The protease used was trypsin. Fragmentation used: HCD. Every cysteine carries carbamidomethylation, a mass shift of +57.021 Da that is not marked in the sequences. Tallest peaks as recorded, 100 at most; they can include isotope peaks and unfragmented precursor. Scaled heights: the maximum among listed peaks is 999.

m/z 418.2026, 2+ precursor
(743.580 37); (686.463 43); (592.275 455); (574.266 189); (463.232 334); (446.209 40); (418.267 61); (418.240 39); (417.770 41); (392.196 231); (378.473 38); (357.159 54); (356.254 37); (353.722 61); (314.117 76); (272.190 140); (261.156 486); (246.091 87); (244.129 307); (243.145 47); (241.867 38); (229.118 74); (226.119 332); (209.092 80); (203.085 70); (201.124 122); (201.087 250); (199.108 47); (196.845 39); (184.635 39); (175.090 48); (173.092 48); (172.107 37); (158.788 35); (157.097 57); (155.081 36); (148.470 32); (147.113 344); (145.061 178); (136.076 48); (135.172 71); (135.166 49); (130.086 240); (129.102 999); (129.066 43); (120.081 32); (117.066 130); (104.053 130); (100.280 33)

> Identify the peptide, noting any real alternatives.
SGVEAMNK
Posterior probability: 99%
Competing matches: n/a

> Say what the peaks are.
104.05 immonium M; 117.07 a2; 129.10 y1-H2O; 130.09 y1-NH3; 145.06 b2; 147.11 y1; 157.10 internal GV; 173.09 internal EA-CO; 175.09 internal AM-CO; 201.09 internal EA; 201.12 internal VE-CO; 203.09 internal AM; 226.12 b3-H2O; 229.12 internal VE; 243.15 y2-H2O; 244.13 b3; 246.09 internal MN; 261.16 y2; 392.20 y3; 446.21 y4-NH3; 463.23 y4; 574.27 y5-H2O; 592.28 y5

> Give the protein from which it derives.
2,4-dienoyl-CoA reductase [(3E)-enoyl-CoA-producing], mitochondrial (Decr1, Q9CQ62), residues 215 to 222.